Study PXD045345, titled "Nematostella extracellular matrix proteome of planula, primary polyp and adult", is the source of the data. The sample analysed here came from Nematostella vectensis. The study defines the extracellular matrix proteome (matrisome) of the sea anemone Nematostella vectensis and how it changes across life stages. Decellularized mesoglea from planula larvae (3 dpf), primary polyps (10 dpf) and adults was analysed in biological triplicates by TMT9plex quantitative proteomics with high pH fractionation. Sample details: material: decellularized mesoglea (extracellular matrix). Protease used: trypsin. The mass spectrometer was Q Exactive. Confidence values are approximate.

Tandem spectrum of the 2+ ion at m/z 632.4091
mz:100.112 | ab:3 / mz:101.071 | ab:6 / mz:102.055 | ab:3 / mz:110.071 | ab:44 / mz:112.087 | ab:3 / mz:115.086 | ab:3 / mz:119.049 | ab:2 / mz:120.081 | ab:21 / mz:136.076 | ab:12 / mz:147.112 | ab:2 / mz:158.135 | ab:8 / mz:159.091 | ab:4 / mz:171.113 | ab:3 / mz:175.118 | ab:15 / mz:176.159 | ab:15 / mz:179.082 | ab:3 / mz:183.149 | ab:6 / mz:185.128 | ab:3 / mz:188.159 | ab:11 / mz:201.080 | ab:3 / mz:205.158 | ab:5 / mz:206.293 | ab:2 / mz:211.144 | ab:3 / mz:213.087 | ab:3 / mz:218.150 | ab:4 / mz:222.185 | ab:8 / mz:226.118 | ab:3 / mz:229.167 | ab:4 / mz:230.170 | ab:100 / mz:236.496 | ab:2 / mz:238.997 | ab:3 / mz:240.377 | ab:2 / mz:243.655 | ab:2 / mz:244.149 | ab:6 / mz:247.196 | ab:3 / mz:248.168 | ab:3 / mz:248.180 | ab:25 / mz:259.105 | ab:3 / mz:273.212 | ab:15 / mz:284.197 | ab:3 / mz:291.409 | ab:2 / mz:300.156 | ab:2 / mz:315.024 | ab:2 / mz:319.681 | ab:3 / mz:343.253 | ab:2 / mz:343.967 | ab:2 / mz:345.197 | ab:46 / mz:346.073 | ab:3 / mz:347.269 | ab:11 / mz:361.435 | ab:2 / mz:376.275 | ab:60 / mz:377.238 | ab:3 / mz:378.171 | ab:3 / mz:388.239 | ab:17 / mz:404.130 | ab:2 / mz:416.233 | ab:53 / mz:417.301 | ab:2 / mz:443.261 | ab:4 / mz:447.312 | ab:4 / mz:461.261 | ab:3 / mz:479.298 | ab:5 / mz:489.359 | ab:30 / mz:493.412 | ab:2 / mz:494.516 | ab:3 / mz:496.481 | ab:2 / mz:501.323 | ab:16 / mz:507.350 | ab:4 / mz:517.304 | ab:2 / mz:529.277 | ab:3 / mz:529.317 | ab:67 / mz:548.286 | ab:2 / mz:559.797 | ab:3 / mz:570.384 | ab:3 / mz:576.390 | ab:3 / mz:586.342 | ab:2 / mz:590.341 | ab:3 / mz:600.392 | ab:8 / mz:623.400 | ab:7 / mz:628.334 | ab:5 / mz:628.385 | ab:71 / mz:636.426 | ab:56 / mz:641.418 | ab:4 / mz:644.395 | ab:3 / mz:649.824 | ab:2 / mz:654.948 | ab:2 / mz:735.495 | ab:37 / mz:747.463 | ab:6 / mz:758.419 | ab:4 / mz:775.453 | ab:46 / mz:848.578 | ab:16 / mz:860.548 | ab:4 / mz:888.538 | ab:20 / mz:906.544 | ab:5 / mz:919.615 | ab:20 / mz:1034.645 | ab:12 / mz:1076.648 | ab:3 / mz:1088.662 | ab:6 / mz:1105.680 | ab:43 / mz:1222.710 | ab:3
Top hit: [TMT6plex]-DALVFIK[TMT6plex]
Confidence in the match: moderate, 70%
Also possible: none in contention
Measured neutral mass: 1262.804 Da
What each peak is:
F immonium: 120.081
internal-AL: 185.128
whole tag: 230.170
internal-ALV: 284.197
b1: 345.197
y1: 376.275
a2: 388.239
b2: 416.233
y2: 489.359
a3: 501.323
b3: 529.317
a4: 600.392
precursor-18(2+): 623.400
b4: 628.385
y3: 636.426
y4: 735.495
a5: 747.463
b5: 775.453
y5: 848.578
a6: 860.548
b6: 888.538
y6: 919.615